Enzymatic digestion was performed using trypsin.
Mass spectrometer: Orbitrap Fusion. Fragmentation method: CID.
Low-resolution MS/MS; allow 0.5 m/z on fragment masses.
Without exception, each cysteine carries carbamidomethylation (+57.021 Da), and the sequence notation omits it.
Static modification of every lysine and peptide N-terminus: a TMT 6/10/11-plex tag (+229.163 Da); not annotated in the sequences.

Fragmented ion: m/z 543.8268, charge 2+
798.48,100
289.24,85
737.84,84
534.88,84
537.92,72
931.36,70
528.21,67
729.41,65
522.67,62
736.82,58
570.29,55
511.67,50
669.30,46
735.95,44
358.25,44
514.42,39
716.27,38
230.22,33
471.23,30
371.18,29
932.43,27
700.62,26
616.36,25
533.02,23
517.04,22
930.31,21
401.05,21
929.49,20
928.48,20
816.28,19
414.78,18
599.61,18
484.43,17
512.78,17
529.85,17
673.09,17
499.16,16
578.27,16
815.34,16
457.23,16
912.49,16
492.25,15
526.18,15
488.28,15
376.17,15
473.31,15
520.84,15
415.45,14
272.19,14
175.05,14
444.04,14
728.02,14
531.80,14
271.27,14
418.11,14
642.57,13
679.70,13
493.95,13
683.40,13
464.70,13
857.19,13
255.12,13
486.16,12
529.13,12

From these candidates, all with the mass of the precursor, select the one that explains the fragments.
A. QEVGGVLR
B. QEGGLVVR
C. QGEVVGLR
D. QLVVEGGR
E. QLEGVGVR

QLVVEGGR, listed as D. Series b and y, matched ions: 6 for A, 6 for B, 7 for C, 12 for D and 6 for E.

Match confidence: confident, 99%
Annotation: 175.05 y1, 272.19 y3-17, 289.24 y3, 358.25 b1, 418.11 y4, 471.23 b2, 534.88 prec-18^2, 570.29 b3, 616.36 y6, 669.30 b4, 729.41 y7, 798.48 b5, 912.49 b7